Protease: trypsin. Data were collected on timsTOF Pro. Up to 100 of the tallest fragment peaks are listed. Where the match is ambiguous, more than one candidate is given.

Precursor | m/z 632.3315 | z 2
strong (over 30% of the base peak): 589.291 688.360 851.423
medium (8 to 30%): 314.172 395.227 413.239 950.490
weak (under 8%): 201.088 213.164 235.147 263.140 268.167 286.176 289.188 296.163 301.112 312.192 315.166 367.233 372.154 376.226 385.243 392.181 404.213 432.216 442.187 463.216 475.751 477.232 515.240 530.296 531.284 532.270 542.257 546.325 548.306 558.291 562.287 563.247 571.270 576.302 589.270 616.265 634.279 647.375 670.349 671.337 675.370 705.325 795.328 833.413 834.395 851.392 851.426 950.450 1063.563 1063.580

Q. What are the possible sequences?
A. EALVYVGQDAAK
Posterior probability: 0.99

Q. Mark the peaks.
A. b2 201.088 | VY internal 263.140 | a3 286.176 | y3 289.188 | b3-H2O 296.163 | GQD internal 301.112 | b3 314.172 | LVY internal 376.226 | a4 385.243 | b4-H2O 395.227 | y4 404.213 | b4 413.239 | y9++ 475.751 | y5-NH3 515.240 | y5 532.270 | a5 548.306 | b5-H2O 558.291 | b5 576.302 | y6 589.291 | a6 647.375 | y7-H2O 670.349 | y7-NH3 671.337 | b6 675.370 | y7 688.360 | y8-H2O 833.413 | y8-NH3 834.395 | y8 851.426 | y9 950.490 | y10 1063.580

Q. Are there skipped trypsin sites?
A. No.

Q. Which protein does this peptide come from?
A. Transcriptional regulator, DeoR family (Amuc_0468, B2UNT6), residues 144 to 155.

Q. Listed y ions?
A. y3, y4, y5, y6, y7, y8, y9 and y10.

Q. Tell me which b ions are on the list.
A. b2, b3, b4, b5 and b6.